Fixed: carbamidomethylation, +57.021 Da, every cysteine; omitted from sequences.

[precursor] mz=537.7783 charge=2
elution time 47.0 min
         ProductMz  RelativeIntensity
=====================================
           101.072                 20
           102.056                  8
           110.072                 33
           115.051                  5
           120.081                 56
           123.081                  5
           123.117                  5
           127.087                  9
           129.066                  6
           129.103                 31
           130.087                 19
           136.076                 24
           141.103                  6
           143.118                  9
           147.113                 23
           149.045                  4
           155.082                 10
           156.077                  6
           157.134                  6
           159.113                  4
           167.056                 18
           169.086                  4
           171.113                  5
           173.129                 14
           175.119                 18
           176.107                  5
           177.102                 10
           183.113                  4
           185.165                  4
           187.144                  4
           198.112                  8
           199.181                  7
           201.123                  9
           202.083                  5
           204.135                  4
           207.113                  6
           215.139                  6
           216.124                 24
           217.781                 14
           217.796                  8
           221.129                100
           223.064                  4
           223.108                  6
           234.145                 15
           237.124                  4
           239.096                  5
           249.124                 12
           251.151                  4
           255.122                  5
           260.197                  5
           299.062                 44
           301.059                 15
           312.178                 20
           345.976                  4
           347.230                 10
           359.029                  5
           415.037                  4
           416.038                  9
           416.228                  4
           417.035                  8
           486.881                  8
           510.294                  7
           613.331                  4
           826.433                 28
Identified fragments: y1 +K 147.11, y2 +L 260.20, y3 +S 347.23, y4 +Y 510.29, y7 +STQ 826.43, b2 +TF 249.12, y1-H2O 129.10, y1-NH3 130.09, a2 221.13, imm Q 101.07, imm F 120.08, imm Y 136.08
Proposed sequence: TFSTQYSLK (confidence 99%)
Modifications: none; Molecular formula: C49H75N11O16; Cleavages seen: 5 of 8; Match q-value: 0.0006; Protein: Metal regulatory transcription factor 1 (MTF1, Q14872); Organism: Homo sapiens; Measured neutral mass: 1073.542 Da

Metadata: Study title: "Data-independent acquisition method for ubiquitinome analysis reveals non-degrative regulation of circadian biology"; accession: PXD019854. Origin (species): Homo sapiens. The study develops a data-independent acquisition workflow for antibody-enriched diGly (ubiquitin remnant) peptides and applies it to TNF signaling and the circadian ubiquitinome in human cell lines. Experimental condition: strain: U2OS; material: cells; treatment: MG132 (proteasome inhibitor); dose: 10 µM; time: 4 h; medium: DMEM with 10% fetal bovine serum; extract: diGly (K-ε-GG) antibody enrichment; fraction: pool P2. Digested with trypsin. Recorded with HCD fragmentation (instrument: Q Exactive).